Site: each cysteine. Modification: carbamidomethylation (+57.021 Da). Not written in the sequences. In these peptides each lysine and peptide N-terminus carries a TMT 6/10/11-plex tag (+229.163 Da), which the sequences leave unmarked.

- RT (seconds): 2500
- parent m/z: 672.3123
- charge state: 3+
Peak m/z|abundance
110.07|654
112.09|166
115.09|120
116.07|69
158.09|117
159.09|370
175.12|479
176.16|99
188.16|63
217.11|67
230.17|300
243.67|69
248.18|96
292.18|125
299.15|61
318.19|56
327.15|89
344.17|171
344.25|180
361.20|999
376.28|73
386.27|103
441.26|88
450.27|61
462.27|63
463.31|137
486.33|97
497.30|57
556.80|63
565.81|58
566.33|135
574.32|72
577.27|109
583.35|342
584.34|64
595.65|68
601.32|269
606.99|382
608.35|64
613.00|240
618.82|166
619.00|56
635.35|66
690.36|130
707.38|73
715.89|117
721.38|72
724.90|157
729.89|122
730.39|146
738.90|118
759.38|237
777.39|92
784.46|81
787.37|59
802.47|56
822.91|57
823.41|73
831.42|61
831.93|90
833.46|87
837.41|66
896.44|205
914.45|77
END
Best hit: RGAS(ph)PSRHS(ph)ISEWR [65%]; alternatively RGAS(ph)PS(ph)RHSISEWR [30%]
The peaks do not settle the modification site.
Marked peaks (top candidate): 110.07 -> immonium H, 112.09 -> immonium R-NH3, 158.09 -> y(1)-NH3, 159.09 -> immonium W, 175.12 -> y(1), 230.17 -> whole tag, 292.18 -> b(4)-H3PO4^2+, 344.17 -> y(2)-NH3, 361.20 -> y(2), 386.27 -> b(1), 462.27 -> b(7)-H3PO4^2+, 486.33 -> a(3), 497.30 -> b(3)-NH3, 577.27 -> y(4), 583.35 -> b(4)-H3PO4, 618.82 -> y(10)-H3PO4^2+, 690.36 -> y(5), 759.38 -> y(6)-H3PO4, 896.44 -> y(7)-H3PO4

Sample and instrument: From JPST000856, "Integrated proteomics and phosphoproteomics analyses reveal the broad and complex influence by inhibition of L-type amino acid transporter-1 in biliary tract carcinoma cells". The sample material stems from Homo sapiens. Sample conditions: strain: KKU-100; material: biliary tract cancer cells; extract: IMAC phosphopeptide enrichment. enzyme=trypsin. The measurements were made on Q Exactive.